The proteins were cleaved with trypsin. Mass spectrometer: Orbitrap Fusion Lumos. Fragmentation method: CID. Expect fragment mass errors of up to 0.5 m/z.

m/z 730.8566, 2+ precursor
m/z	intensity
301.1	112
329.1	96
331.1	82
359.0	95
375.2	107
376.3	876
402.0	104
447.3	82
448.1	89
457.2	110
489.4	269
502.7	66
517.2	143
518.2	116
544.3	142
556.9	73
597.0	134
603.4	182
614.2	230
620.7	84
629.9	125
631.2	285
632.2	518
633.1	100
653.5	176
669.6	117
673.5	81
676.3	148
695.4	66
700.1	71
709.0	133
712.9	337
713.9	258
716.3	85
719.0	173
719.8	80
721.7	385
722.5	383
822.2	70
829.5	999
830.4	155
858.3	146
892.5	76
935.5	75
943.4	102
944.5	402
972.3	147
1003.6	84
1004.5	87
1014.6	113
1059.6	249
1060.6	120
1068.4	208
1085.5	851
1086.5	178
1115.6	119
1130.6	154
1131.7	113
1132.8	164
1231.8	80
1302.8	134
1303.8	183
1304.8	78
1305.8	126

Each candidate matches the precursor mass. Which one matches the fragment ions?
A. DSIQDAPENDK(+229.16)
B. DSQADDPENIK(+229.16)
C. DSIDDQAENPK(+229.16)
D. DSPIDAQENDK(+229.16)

Candidate B: DSQADDPENIK(+229.16). Counting the matched b and y ions gives 4 for A, 16 for B, 5 for C and 4 for D.

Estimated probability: 99%
Peaks accounted for: 376.3 [y1 +K(+229.16)] | 489.4 [y2 +I] | 603.4 [y3 +N] | 829.5 [y5 +PE] | 944.5 [y6 +D] | 1059.6 [y7 +D] | 1130.6 [y8 +A] | 629.9 [y9²⁺ +Q] | 673.5 [y10²⁺ +S] | 331.1 [b3 +DSQ] | 517.2 [b5 +AD] | 632.2 [b6 +D] | 858.3 [b8 +PE] | 972.3 [b9 +N] | 1085.5 [b10 +I] | 556.9 [y8-H2O²⁺] | 614.2 [b6-H2O] | 1068.4 [b10-NH3] | 721.7 [precursor-H2O²⁺] | 633.1 [b6 13C] | 830.4 [y5 13C] | 1060.6 [y7 13C] | 1086.5 [b10 13C] | 1131.7 [y8 13C]